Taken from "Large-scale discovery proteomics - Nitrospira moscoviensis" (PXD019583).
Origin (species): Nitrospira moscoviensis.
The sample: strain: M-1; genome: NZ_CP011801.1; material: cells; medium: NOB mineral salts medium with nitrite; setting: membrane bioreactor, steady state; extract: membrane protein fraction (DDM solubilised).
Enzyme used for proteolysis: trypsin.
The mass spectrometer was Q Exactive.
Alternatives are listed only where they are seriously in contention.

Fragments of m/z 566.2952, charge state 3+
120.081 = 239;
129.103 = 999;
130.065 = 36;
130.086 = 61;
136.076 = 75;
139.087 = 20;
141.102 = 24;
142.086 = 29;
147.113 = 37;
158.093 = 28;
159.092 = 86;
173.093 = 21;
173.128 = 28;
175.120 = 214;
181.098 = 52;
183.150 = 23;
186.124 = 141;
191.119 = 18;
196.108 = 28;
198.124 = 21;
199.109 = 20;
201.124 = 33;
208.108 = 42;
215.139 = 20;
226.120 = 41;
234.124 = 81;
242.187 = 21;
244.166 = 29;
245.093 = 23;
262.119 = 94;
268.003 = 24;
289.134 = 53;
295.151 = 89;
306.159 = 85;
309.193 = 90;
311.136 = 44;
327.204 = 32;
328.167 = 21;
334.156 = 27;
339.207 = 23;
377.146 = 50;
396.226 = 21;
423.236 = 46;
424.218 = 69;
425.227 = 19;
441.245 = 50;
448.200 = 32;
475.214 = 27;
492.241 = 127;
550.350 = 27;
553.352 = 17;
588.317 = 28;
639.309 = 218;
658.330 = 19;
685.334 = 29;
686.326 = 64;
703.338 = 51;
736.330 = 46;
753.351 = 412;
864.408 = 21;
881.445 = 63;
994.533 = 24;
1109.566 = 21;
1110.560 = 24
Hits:
1. [Formyl]-IGKNFDLKNFWMR (confidence 0.90)
Formula: C79H117N21O19S; Theoretical neutral mass: 1695.8555 Da; Precursor error: +4.8 ppm; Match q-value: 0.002; Protein match: Alginate export domain-containing protein (NITMOv2_4425, A0A0K2GIM6); Species: Nitrospira moscoviensis; Measured neutral mass: 1695.864 Da
Identified fragments: 120.08 = imm(F); 142.09 = b1; 158.09 = y1-NH3; 159.09 = imm(W); 175.12 = y1; 181.10 = b2-H2O; 186.12 = internal-GK; 199.11 = b2; 234.12 = internal-NF-CO; 242.19 = internal-LK; 262.12 = internal-NF; 289.13 = y2-NH3; 306.16 = y2; 309.19 = b3-H2O; 327.20 = b3; 334.16 = internal-FW; 377.15 = internal-NFD; 423.24 = b4-H2O; 424.22 = b4-NH3; 441.25 = b4; 448.20 = internal-NFW; 475.21 = y3-NH3; 492.24 = y3; 588.32 = b5; 639.31 = y4; 685.33 = b6-H2O; 686.33 = b6-NH3; 703.34 = b6; 736.33 = y5-NH3; 753.35 = y5; 881.45 = y6; 994.53 = y7; 1109.57 = y8; 1110.56 = y8 isotope